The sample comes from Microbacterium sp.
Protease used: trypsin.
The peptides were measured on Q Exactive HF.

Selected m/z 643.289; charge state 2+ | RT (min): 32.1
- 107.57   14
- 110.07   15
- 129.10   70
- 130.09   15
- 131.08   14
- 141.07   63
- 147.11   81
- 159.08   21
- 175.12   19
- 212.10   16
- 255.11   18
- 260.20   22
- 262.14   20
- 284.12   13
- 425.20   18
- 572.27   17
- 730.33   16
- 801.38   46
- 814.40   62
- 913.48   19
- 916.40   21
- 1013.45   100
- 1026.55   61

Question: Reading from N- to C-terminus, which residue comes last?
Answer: It is lysine (K).

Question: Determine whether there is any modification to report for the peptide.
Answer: No.

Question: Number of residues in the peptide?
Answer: 12 residues long.

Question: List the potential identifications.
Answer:
#1 GTNPDASAFYDK (prob. 99%)

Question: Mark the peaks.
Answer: y9 (1013.45), y1 (147.11), y1-H2O (129.10), b2-H2O (141.07), y7 (801.38), y8 (916.40), b2 (159.08), y2 (262.14), b3-H2O (255.11), y3 (425.20), y4 (572.27), internal-NP (212.10), y6 (730.33), y1-NH3 (130.09), a2 (131.08), internal-PDA (284.12)